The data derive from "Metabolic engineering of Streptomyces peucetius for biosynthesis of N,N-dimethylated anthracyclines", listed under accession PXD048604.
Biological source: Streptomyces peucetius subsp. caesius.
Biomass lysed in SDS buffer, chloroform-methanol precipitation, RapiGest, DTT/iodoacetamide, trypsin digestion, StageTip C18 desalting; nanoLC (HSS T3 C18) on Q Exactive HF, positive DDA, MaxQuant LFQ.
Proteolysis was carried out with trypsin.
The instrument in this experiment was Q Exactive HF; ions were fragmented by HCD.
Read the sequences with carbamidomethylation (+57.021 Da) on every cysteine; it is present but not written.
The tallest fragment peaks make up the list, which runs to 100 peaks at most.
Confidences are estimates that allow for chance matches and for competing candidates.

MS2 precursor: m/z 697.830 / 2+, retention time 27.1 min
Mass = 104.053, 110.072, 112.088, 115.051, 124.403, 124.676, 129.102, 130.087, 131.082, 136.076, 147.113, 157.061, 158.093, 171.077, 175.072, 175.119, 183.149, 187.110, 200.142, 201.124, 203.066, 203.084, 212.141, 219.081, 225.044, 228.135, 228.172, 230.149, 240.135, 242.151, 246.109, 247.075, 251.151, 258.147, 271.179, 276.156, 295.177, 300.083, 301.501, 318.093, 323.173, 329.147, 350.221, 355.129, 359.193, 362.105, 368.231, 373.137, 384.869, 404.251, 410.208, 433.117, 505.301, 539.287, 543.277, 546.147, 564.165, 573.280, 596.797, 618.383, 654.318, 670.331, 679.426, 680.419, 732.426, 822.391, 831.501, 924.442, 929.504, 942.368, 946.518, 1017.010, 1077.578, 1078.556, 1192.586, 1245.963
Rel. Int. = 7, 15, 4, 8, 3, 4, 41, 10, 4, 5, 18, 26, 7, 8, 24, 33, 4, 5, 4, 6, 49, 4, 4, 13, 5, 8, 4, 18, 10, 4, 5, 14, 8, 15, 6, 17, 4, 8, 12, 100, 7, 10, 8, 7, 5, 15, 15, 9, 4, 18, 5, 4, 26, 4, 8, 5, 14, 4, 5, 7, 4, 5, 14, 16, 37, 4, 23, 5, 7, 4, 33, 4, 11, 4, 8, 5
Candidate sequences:
* SDDMDVNITKEK | 99%
Calculated mass: 1393.6395 Da
Species: Streptomyces peucetius
Precursor neutral mass: 1393.645 Da
Residues the ladder does not order: none
Annotated peaks: {"318.093": "b3", "203.066": "b2", "129.102": "y1-H2O", "732.426": "y6", "946.518": "y8", "505.301": "y4", "175.072": "a2", "831.501": "y7", "147.113": "y1", "230.149": "int TK", "404.251": "y3", "276.156": "y2", "258.147": "y2-H2O", "362.105": "int DDM", "564.165": "b5", "247.075": "int DM", "219.081": "int DM-CO", "1077.578": "y9", "329.147": "int DVN", "130.087": "y1-NH3", "1192.586": "y10", "300.083": "b3-H2O", "228.135": "int NI", "618.383": "y5", "104.053": "Imm-M", "929.504": "y8-NH3", "596.797": "y10 2+", "546.147": "b5-H2O", "359.193": "int TKE", "654.318": "y11 2+", "539.287": "y9 2+", "212.141": "int TK-H2O", "200.142": "int NI-CO"}